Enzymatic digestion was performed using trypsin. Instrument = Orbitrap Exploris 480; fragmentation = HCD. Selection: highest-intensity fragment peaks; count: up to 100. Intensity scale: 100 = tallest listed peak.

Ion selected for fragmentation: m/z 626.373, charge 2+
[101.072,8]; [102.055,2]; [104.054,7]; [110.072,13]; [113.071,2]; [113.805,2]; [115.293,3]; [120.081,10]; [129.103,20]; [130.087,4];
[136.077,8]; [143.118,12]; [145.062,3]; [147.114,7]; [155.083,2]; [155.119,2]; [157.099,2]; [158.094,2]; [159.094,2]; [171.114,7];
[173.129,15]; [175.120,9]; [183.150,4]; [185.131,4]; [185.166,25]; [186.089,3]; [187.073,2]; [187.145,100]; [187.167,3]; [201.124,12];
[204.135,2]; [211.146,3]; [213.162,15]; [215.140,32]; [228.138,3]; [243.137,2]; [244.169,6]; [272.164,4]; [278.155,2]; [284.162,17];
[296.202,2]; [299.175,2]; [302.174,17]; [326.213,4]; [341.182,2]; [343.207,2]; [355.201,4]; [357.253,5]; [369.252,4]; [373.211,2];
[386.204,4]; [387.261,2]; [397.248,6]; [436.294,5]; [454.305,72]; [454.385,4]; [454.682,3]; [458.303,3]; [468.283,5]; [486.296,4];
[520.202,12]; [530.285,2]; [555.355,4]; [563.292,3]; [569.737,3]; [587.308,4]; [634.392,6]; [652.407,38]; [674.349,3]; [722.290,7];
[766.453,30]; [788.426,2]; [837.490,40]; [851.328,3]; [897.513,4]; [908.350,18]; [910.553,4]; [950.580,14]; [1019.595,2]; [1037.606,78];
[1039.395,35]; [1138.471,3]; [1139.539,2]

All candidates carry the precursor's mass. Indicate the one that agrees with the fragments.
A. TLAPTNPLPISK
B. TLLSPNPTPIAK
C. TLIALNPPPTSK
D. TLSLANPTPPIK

D, TLSLANPTPPIK. b and y ions matched to peaks: 3 for A, 4 for B, 3 for C and 12 for D.

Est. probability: 99%
Explained peaks: {"187.15": "a2", "1037.61": "y10", "454.31": "y4", "837.49": "y8", "652.41": "y6", "215.14": "b2", "766.45": "y7", "129.10": "y1-H2O", "284.16": "b3-H2O", "302.17": "b3", "173.13": "LS-CO internal", "950.58": "y9", "201.12": "LS internal", "147.11": "y1", "397.25": "b4-H2O", "634.39": "y6-H2O", "436.29": "y4-H2O", "468.28": "b5-H2O", "357.25": "y3", "130.09": "y1-NH3", "555.36": "y5", "183.15": "PI-CO internal", "486.30": "b5", "386.20": "SLAN internal", "185.13": "LA internal", "272.16": "SLA internal", "186.09": "AN internal", "211.15": "PI internal", "458.30": "a5", "1019.60": "y10-H2O", "158.09": "AN-CO internal", "299.18": "LAN internal"}